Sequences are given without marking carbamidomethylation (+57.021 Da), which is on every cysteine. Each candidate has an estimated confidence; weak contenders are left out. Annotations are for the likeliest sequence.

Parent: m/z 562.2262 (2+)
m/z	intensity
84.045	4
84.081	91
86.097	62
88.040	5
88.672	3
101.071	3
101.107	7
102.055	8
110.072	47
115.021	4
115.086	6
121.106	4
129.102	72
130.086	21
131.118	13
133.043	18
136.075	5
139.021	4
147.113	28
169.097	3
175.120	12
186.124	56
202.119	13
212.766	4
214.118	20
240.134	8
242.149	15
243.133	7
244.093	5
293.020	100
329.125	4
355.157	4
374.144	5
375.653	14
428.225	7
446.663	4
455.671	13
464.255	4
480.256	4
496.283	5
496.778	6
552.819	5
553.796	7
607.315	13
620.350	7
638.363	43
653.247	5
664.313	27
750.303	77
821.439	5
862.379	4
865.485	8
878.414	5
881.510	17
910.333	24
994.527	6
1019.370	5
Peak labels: 175.120 y1 +R | 653.247 y5 | 750.303 y6 +P | 375.653 y6 2+ | 910.333 y7 +C | 455.671 y7 2+ | 214.118 b2 +NV | 374.144 b3 +C | 446.663 y7-H2O 2+ | 186.124 a2 | 329.125 internal CPA | 133.043 imm. C(cam)
Best candidate: NVCPACSCR (98%)
Mods: only the fixed ones
Theoretical neutral mass: 1122.4369 Da
Explained intensity: 26%
Cleavages seen: 4 of 8
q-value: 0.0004
Observed mass: 1122.438 Da
Residues whose order the peaks leave open: N1-V2, A5-C8

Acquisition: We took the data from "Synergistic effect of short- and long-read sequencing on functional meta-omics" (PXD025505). The sample: organism: human gut metagenome; material: feces; clinical group: healthy; extract: protein fraction from sequential DNA/RNA/protein extraction, in-gel tryptic digest. Protease used: trypsin. Spectrometer: Q Exactive HF.